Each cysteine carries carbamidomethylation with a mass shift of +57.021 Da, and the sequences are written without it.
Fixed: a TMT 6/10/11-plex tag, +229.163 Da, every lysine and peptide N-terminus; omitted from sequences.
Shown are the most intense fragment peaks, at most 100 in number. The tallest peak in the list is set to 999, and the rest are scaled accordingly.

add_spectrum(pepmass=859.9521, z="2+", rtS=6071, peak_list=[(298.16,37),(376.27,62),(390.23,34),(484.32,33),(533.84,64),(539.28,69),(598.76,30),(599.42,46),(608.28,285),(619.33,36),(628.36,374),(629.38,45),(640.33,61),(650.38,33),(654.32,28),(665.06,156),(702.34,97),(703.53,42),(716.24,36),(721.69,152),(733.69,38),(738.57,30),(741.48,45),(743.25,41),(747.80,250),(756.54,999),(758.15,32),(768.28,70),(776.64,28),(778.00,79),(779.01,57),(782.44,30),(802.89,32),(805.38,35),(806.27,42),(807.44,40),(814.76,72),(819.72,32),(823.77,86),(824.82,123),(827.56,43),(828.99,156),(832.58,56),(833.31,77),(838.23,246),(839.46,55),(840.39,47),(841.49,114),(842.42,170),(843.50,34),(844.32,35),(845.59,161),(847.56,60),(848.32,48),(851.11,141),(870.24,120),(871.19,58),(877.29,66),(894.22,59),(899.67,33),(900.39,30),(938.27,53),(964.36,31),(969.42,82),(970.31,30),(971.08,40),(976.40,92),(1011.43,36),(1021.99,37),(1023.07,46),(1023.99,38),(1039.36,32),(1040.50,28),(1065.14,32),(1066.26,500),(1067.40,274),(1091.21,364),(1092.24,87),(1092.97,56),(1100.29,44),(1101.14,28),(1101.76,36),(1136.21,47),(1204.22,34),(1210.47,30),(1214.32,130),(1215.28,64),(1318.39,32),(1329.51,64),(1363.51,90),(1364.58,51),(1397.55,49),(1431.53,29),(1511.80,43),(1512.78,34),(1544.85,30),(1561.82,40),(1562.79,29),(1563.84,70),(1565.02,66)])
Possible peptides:
#1 CTQEEVDLNLLR, probability 99%
Modifications: only the fixed ones | Elemental formula: C69[13C]4H124N19[15N]O25S | Precursor error: +1.4 ppm | Intensity explained: 19% | Cleavages seen: 7 of 11 | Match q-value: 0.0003 | Protein's organism: Homo sapiens | Precursor neutral mass: 1717.890 Da
Annotation: y5 = 628.36, y6 = 743.25, y7 = 842.42, y11 = 1329.51, b1 = 390.23, b3 = 619.33, b5 = 877.29, b6 = 976.40, b7 = 1091.21, b10 = 1431.53, b11 = 1544.85, precursor-H2O^2+ = 851.11, y5 isotope = 629.38, y7 isotope = 843.50, b7 isotope = 1092.24

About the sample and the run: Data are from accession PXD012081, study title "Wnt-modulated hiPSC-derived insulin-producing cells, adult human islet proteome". Sample source (organism): Homo sapiens. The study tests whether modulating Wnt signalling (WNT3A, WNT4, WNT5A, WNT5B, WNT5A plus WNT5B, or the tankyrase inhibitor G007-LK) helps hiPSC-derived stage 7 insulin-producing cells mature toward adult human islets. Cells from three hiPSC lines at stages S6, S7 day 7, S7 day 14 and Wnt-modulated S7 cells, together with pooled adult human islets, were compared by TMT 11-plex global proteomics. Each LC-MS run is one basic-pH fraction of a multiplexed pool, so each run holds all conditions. Sample conditions: run type: fraction series; material: hiPSC-derived pancreatic endocrine cells and adult pancreatic islets (mixed in TMT pool); extract: basic pH reversed-phase peptide fraction. Proteins were digested with trypsin. The instrument in this experiment was Orbitrap Fusion; ions were fragmented by CID. Fragment tolerance: 0.5 m/z.